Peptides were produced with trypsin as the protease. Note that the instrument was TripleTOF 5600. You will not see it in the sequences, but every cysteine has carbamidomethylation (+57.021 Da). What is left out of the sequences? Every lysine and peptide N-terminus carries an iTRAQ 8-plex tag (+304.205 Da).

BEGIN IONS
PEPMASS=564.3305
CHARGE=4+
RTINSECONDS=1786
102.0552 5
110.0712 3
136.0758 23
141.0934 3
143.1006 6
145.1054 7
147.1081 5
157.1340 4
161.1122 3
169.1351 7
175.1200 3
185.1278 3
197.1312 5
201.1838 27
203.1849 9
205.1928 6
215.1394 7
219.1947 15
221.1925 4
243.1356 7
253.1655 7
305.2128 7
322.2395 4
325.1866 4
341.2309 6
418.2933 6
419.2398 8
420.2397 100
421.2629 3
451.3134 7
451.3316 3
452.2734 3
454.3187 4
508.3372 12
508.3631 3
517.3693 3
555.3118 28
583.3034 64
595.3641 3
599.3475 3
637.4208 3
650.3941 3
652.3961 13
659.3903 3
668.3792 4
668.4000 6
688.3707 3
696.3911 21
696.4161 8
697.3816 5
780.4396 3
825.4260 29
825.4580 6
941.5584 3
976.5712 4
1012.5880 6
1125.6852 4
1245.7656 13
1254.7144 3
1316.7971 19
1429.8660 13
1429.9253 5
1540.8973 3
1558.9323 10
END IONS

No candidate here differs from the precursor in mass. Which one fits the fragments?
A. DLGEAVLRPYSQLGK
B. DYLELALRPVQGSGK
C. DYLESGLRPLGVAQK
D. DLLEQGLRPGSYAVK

Which one? B, DYLELALRPVQGSGK. Number of matched b and y ions: 3 for A, 14 for B, 7 for C and 2 for D.

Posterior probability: 99%
Assigned peaks: y1 (451.3134) | y2 (508.3372) | y3 (595.3641) | y4 (652.3961) | y5 (780.4396) | y7 (976.5712) | y9 (1245.7656) | y10 (1316.7971) | y11 (1429.8660) | y12 (1558.9323) | b1 (420.2397) | b2 (583.3034) | b3 (696.3911) | b4 (825.4260) | y10-NH3++ (650.3941) | y12-H2O (1540.8973) | a2 (555.3118) | a3 (668.4000) | int LA-CO (157.1340) | int LA (185.1278) | int LE-CO (215.1394) | int LE (243.1356) | int PVQ (325.1866) | int ALR (341.2309) | immonium E (102.0552) | immonium Y (136.0758) | tag ion (305.2128)